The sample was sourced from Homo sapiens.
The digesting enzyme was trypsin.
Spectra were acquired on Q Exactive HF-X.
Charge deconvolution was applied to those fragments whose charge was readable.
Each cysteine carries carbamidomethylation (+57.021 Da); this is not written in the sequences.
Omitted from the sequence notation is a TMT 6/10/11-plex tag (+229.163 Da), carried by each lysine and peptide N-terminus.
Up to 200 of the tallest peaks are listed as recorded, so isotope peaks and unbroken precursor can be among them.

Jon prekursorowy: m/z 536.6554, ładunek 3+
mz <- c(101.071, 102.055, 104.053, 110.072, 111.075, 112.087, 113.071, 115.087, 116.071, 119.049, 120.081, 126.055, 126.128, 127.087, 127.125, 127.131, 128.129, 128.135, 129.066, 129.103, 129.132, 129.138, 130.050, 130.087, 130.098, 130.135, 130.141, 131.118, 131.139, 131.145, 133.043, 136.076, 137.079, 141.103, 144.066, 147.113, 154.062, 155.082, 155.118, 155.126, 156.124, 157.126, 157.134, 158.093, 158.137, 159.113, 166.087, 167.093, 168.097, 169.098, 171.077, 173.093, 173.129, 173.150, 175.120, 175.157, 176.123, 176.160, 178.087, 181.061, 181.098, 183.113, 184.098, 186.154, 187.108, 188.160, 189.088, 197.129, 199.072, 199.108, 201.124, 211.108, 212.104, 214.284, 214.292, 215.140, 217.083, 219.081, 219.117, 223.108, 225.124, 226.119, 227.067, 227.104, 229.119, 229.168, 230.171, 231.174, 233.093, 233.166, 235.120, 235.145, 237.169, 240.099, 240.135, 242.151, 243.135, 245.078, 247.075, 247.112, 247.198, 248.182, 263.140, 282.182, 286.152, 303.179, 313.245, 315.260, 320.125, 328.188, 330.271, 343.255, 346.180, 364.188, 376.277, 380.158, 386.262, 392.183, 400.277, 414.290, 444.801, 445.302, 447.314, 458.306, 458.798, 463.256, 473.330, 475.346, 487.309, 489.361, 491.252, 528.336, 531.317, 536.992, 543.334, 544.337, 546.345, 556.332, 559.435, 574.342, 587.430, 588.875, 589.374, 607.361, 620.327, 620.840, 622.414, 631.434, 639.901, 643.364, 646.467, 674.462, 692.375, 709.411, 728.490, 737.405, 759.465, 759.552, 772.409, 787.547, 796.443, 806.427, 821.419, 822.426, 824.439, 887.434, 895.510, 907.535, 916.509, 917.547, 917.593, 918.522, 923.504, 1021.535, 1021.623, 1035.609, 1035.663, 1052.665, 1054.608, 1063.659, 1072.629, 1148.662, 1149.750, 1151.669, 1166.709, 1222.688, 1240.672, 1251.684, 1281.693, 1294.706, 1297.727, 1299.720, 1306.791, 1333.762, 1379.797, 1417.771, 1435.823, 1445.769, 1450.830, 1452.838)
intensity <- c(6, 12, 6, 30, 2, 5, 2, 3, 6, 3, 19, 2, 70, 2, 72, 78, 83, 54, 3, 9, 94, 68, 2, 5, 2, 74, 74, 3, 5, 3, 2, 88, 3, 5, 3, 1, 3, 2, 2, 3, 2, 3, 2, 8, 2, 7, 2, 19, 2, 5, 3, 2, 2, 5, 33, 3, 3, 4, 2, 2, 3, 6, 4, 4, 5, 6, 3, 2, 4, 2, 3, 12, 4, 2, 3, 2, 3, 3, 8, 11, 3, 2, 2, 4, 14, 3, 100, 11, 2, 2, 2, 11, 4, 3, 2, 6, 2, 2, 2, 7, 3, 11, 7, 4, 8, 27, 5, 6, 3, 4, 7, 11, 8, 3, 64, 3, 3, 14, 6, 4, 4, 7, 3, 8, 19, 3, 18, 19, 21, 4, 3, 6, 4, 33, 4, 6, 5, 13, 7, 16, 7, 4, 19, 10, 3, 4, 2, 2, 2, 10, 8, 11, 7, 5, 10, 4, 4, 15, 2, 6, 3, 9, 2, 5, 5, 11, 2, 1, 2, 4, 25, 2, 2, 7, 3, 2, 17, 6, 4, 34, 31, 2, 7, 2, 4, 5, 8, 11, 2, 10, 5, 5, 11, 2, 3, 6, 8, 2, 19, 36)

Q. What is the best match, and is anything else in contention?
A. KSIEFLEQR
Match confidence: 99%
Also possible: none in contention

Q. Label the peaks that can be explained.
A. 230.17 tag ion, 129.13 reporter, 128.13 reporter, 127.13 reporter, 130.14 reporter, 130.14 reporter, 127.13 reporter, 126.13 reporter, 129.14 reporter, 128.14 reporter, 1063.66 b5, 175.12 y1, 303.18 y2, 120.08 imm F, 458.80 b4^2+, 1035.66 a5, 759.55 a3, 102.06 imm E, 231.17 tag ion 13C, 674.46 b2, 158.09 y1-NH3, 286.15 y2-NH3, 646.47 a2, 559.44 a1, 692.38 y5, 587.43 b1, 1021.54 y8, 101.07 imm Q, 787.55 b3, 112.09 imm R-NH3, 131.14 reporter, 588.88 b6^2+, 131.15 reporter, 176.12 y1 13C, 821.42 y6